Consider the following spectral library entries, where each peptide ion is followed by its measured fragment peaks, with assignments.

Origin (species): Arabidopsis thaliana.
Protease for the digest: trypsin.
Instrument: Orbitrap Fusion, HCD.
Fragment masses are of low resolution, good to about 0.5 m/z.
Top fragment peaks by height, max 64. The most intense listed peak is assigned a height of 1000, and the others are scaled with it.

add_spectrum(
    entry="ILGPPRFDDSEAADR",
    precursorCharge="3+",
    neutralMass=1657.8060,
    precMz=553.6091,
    peaks={200.4: 20, 201.2: 23, 215.0: 28, 217.0: 21, 227.2: (83, "b2"), 229.0: 28, 231.0: 22, 273.0: 22, 353.2: 30, 361.2: (18, "y3"), 385.1: 27, 432.5: 21, 457.1: 18, 459.2: 21, 484.3: 19, 499.6: 19, 526.0: 22, 546.9: 23, 555.6: 21, 564.5: 21, 592.6: 20, 640.0: (118, "y11^2"), 641.2: 27, 642.0: 32, 648.3: (102, "y6"), 665.3: 37, 671.3: 27, 672.2: 19, 673.5: 26, 680.3: 32, 688.3: (131, "y12^2"), 689.3: 46, 694.8: 23, 696.2: 31, 697.2: 34, 707.8: 40, 708.5: 81, 715.6: 21, 716.8: (1000, "y13^2"), 717.3: 835, 718.0: 232, 718.6: 53, 719.8: 43, 721.7: 22, 722.5: 32, 758.2: 22, 763.4: (48, "y7"), 765.1: 20, 766.0: 20, 773.8: (675, "y14^2"), 780.6: 37, 783.3: 20, 785.3: 62, 786.5: 36, 820.4: 19, 846.6: 21, 898.3: 28, 1016.4: 32, 1026.4: 23, 1074.3: 17, 1117.6: 22, 1143.3: 21, 1258.5: 30, 1262.2: 27}
)
Confidence: 99%

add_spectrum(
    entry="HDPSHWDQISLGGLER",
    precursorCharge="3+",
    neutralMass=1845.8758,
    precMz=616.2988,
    peaks={201.0: 50, 225.1: (64, "a2"), 253.1: (546, "b2"), 254.2: 60, 287.5: (114, "b5^2"), 302.1: 61, 304.1: (49, "y2"), 322.2: (52, "a3"), 380.7: (50, "b6^2"), 438.1: (318, "b7^2"), 438.8: 146, 446.6: 95, 474.3: (60, "y4"), 477.6: 76, 488.1: 144, 502.1: (510, "b8^2"), 502.7: 242, 503.5: 190, 508.3: 57, 531.3: (334, "y5"), 532.3: (112, "y5 13C"), 537.3: 49, 545.0: 143, 558.7: (120, "b9^2"), 574.3: (205, "b5"), 575.4: 137, 593.2: (116, "b10-H2O^2"), 593.7: 209, 602.9: 65, 610.5: (229, "precursor-H2O^3"), 612.6: 57, 623.3: 134, 624.1: 161, 644.3: (175, "y6"), 645.3: 130, 705.8: (131, "y12^2"), 706.6: 64, 716.2: 54, 731.4: (1000, "y7"), 732.4: (315, "y7 13C"), 738.2: 54, 749.3: (73, "y13^2"), 751.2: 55, 752.1: 52, 789.2: 86, 794.3: 53, 798.0: (137, "y14^2"), 798.5: 220, 844.4: (215, "y8"), 845.3: 172, 846.6: 82, 855.6: (55, "y15^2"), 875.5: 64, 876.3: 67, 955.7: 112, 972.5: (184, "y9"), 973.4: 151, 1003.9: 68, 1004.6: 71, 1070.5: (60, "y10-NH3"), 1087.6: (185, "y10"), 1088.5: 185, 1089.5: 63, 1274.5: 72}
)
Confidence: 99%

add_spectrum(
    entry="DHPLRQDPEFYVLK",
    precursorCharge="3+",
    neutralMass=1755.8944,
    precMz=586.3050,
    peaks={208.1: 69, 225.1: (372, "a2"), 235.0: (61, "b2-H2O"), 236.1: (221, "b2-NH3"), 242.2: (55, "y2-H2O"), 253.1: (973, "b2"), 254.0: 117, 260.1: (279, "y2"), 261.1: 44, 374.1: 68, 374.5: 75, 422.6: (131, "b7-H2O^2"), 423.2: 62, 431.5: 78, 432.1: 67, 432.7: 52, 492.4: 98, 493.0: 42, 502.5: 37, 537.2: 51, 538.2: 48, 544.8: (138, "b9^2"), 548.2: 54, 560.0: 78, 573.8: 208, 574.4: 84, 588.6: 39, 595.4: 47, 609.3: (83, "b10-H2O^2"), 609.8: 72, 610.3: 474, 611.3: 211, 618.5: (438, "b10^2"), 623.2: 52, 623.8: 44, 636.4: 39, 642.3: 57, 685.8: 51, 686.3: 46, 690.8: 75, 691.6: 41, 700.0: (244, "b11^2"), 735.6: 41, 744.3: 55, 749.5: (53, "b12^2"), 750.3: 58, 752.9: (864, "y12^2"), 753.7: 1000, 755.1: 127, 836.3: 46, 836.7: 39, 863.5: 39, 895.5: (348, "y7"), 896.6: (104, "y7 13C"), 983.4: 93, 984.5: 41, 1146.6: 114, 1147.5: 67, 1217.4: 43, 1218.5: 40, 1245.7: 107, 1246.6: 131, 1247.6: 63, 1358.7: 75}
)
Confidence: 99%

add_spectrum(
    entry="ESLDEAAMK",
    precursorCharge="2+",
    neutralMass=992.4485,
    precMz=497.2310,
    peaks={201.0: 58, 215.1: 30, 217.1: (52, "b2"), 229.1: 177, 230.1: 28, 244.1: 45, 245.0: 83, 251.0: 27, 260.2: (31, "y2-H2O"), 266.0: 63, 267.2: 27, 272.1: 62, 278.1: (208, "y2"), 279.1: 27, 284.0: 28, 294.0: 71, 309.8: 27, 312.2: 58, 316.0: 79, 317.0: 33, 340.2: 36, 349.2: (187, "y3"), 350.0: 52, 358.2: 36, 381.2: 103, 382.2: 34, 387.1: 88, 388.0: 28, 399.2: 26, 402.1: 25, 420.2: (285, "y4"), 421.2: (42, "y4 13C"), 427.2: (73, "b4-H2O"), 428.2: 49, 429.2: 40, 440.2: 45, 442.2: 35, 469.3: 39, 472.3: 69, 500.3: 51, 504.1: 31, 528.1: 37, 531.2: (104, "y5-H2O"), 532.3: 36, 538.0: 26, 549.3: (309, "y5"), 550.2: (95, "y5 13C"), 551.5: 26, 603.3: 37, 604.3: 78, 627.5: 27, 637.3: 27, 645.7: 41, 646.4: 167, 647.3: 52, 664.3: (1000, "y6"), 665.2: (349, "y6 13C"), 665.9: 35, 666.8: 32, 701.3: 38, 777.5: (284, "y7"), 778.5: (64, "y7 13C"), 864.4: (79, "y8"), 941.3: 27}
)
Confidence: 99%

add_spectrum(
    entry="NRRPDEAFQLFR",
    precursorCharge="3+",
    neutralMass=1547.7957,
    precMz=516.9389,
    peaks={214.2: (197, "b3^2"), 233.1: 143, 263.1: 181, 284.9: 147, 311.6: 127, 320.2: (938, "b5^2"), 320.8: 206, 322.2: (112, "y2"), 334.2: 284, 347.3: 162, 376.2: 329, 384.8: (266, "b6^2"), 391.3: (146, "y6^2"), 412.0: 255, 420.2: (135, "b7^2"), 435.3: (139, "y3"), 472.3: 1000, 473.3: 466, 479.3: 182, 480.3: 115, 484.3: 136, 485.1: 164, 494.0: (212, "b8^2"), 497.6: 160, 502.5: 154, 503.4: 226, 511.3: (555, "precursor-H2O^3"), 512.0: 99, 544.3: 98, 549.4: 154, 555.0: 130, 556.4: 98, 557.9: (625, "b9^2"), 558.9: 196, 563.2: (288, "y4"), 564.3: 175, 585.3: 396, 586.4: 203, 600.5: 248, 601.2: 169, 614.4: (305, "b10^2"), 615.7: 130, 622.2: 168, 639.6: 99, 640.6: 128, 668.3: 180, 674.0: 222, 688.2: (359, "b11^2"), 697.6: 98, 698.4: 300, 699.6: 106, 710.3: (226, "y5"), 711.4: 245, 723.3: 124, 751.2: 148, 752.0: 115, 752.9: 106, 768.3: (136, "b6"), 781.4: (248, "y6"), 822.4: 219, 823.3: 199, 881.2: 111, 910.4: (433, "y7"), 911.4: 389}
)
Confidence: 99%

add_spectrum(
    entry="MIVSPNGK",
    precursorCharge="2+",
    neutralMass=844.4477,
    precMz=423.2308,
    peaks={204.1: (83, "y2"), 204.9: 18, 212.0: 108, 213.0: 43, 215.1: 17, 216.1: 70, 216.7: 43, 217.1: (1000, "a2"), 218.0: 128, 226.1: 17, 242.2: 15, 244.1: 45, 245.1: (204, "b2"), 246.1: 30, 266.1: 18, 269.2: 46, 270.0: 17, 273.1: 18, 281.1: 24, 282.0: 16, 283.1: 25, 287.2: 38, 290.2: 24, 295.0: 20, 296.1: 19, 299.2: 16, 300.2: 16, 301.1: 41, 311.2: 16, 318.3: (65, "y3"), 324.3: 19, 328.4: 26, 356.1: 21, 361.9: 16, 380.2: 30, 389.3: 73, 391.3: 27, 397.2: (77, "y4-H2O"), 398.2: (179, "y4-NH3"), 399.2: (34, "y4-NH3 13C"), 414.8: 30, 415.3: (484, "y4"), 415.8: 49, 416.3: 83, 455.3: 21, 467.3: 18, 472.2: 18, 484.3: (63, "y5-H2O"), 485.3: 41, 488.3: 140, 489.2: 34, 490.0: 19, 502.3: (368, "y5"), 503.3: (100, "y5 13C"), 583.3: (42, "y6-H2O"), 584.3: (48, "y6-NH3"), 585.2: 26, 601.3: (521, "y6"), 602.4: (260, "y6 13C"), 603.4: 33, 714.4: (96, "y7"), 715.5: 72, 740.4: 33, 741.3: 15}
)
Confidence: 99%